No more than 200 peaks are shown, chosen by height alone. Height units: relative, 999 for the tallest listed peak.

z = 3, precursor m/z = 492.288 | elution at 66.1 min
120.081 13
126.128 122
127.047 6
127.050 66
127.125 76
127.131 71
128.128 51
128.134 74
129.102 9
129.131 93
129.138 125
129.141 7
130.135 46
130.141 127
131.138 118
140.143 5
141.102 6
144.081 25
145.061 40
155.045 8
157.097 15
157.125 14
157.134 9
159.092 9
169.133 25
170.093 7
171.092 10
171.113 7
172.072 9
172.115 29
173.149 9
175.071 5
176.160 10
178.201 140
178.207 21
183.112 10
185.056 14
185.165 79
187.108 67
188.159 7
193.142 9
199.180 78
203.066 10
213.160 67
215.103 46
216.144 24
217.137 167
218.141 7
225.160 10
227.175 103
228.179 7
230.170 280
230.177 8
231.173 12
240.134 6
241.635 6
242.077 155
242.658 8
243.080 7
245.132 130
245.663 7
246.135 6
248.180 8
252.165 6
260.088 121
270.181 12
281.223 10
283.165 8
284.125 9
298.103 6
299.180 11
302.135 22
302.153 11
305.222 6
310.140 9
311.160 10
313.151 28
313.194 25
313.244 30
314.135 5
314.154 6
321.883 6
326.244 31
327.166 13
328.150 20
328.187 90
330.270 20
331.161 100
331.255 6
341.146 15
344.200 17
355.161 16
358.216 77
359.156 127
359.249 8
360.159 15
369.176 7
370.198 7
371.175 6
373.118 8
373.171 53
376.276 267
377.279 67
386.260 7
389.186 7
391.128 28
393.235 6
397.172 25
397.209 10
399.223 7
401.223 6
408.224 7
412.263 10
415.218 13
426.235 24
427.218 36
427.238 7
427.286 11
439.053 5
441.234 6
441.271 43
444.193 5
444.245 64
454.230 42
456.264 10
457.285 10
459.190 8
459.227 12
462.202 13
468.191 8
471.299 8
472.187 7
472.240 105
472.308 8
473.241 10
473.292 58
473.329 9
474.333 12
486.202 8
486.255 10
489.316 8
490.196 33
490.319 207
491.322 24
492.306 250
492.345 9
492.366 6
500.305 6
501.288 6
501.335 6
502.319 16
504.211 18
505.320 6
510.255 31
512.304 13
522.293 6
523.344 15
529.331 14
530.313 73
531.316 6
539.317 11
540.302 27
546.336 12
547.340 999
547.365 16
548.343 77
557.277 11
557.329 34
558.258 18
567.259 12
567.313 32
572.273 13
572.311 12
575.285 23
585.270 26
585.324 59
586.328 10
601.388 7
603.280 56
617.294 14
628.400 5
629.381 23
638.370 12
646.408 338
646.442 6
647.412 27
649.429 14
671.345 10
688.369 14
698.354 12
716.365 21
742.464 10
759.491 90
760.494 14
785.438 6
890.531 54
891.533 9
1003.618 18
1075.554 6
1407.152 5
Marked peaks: y(3) at 547.340, y(4) at 646.408, cleaved tag at 230.170, y(1) at 376.276, y(2) at 490.319, internal-IM-CO at 217.137, b(3)-H2O at 242.077, internal-IM at 245.132, reporter ion at 130.141, b(4) at 359.156, reporter ion at 129.138, reporter ion at 126.128, b(3) at 260.088, reporter ion at 131.138, b(5) at 472.240, internal-II at 227.175, a(4) at 331.161, reporter ion at 129.131, y(5) at 759.491, internal-DVI at 328.187, internal-VI-CO at 185.165, internal-II-CO at 199.180, y(3) 13C at 548.343, internal-IIM at 358.216, reporter ion at 127.125, reporter ion at 128.134, y(3)-NH3 at 530.313, reporter ion at 127.131, internal-VI at 213.160, internal-DV-CO at 187.108, y(1) 13C at 377.279, a(5) at 444.245, b(6) at 585.324, y(2)-NH3 at 473.292, y(6) at 890.531, reporter ion at 128.128, internal-DV at 215.103, reporter ion at 130.135, internal-DVII at 441.271, b(5)-H2O at 454.230, b(2) at 145.061, a(6) at 557.329, b(6)-H2O at 567.313, internal-VII at 326.244, y(4) 13C at 647.412, y(2) 13C at 491.322, y(4)-NH3 at 629.381, internal-SDV at 302.135, b(7) at 716.365, y(7) at 1003.618, internal-MLV at 344.200, b(4) 13C at 360.159, b(4)-H2O at 341.146, internal-VG at 157.097, y(5) 13C at 760.494, internal-SD-H2O at 185.056, y(3)-H2O at 529.331, a(7) at 688.369, internal-SDVI at 415.218, cleaved tag 13C at 231.173, b(7)-H2O at 698.354, internal-LVG at 270.181, b(6) 13C at 586.328, y(5)-NH3 at 742.464, internal-SD at 203.066, b(5) 13C at 473.241, internal-VIIM at 457.285, internal-GN at 172.072, y(6) 13C at 891.533, internal-VG-CO at 129.102, internal-SDV-H2O at 284.125, internal-IIML at 471.299, y(2)-H2O at 472.308, y(1)-NH3 at 359.249, internal-II 13C at 228.179, y(2)++ at 245.663, internal-IM-CO 13C at 218.141, b(3)-H2O 13C at 243.080, reporter ion at 129.141, y(3)-NH3 13C at 531.316, internal-IM 13C at 246.135, internal-MLVG at 401.223, internal-SD-CO at 175.071, y(4)-H2O at 628.400
Proposed peptide: GSDVIIMLVGNK[+229.1629] [very high, 99%]
Mods: a TMT 6/10/11-plex tag on K12
Intensity explained: 75%
Backbone bonds with an ion: 10 of 11
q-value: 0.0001
Residues the ladder does not order: G1-S2

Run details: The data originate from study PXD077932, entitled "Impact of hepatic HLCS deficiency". The sample material stems from Mus musculus. Sample conditions: run type: fraction series; material: liver; genotype: Hlcs floxed; time: 24 h fasted; tmt mix: eGFP-injected control and iCre-injected Hlcs liver knockout; fraction: 7. The protein sample was treated with trypsin for digestion. Peptides were fragmented with HCD and the spectra were recorded on Orbitrap Fusion Lumos.